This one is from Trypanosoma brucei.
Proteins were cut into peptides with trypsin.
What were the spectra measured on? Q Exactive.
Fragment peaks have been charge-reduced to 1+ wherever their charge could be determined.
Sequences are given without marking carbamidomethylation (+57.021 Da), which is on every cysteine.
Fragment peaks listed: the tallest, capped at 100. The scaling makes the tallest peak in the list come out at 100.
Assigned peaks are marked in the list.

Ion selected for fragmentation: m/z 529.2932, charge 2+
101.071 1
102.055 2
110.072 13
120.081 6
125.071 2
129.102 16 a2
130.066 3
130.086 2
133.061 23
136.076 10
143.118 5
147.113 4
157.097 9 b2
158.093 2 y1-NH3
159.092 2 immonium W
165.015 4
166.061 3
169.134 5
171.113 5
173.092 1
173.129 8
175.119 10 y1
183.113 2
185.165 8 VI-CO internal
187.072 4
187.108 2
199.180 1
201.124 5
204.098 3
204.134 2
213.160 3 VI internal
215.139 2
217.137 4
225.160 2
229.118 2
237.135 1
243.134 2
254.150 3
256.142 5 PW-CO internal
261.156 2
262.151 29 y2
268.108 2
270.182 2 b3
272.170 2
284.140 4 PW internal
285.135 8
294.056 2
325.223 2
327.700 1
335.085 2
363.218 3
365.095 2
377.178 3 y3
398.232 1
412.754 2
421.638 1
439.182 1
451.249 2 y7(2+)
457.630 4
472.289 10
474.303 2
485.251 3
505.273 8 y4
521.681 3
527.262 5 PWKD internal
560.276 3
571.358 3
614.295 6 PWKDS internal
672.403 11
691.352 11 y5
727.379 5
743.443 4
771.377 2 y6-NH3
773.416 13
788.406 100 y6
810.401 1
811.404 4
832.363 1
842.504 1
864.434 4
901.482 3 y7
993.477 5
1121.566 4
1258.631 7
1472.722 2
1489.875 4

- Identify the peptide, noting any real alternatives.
  GVIPWKDSR
Match probability: 99%

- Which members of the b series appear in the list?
  b2 and b3.

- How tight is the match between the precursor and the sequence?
  Calculation gives m/z 529.2931, hence an error of +0.2 ppm.

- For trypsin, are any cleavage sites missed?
  Missed after K6; count 1.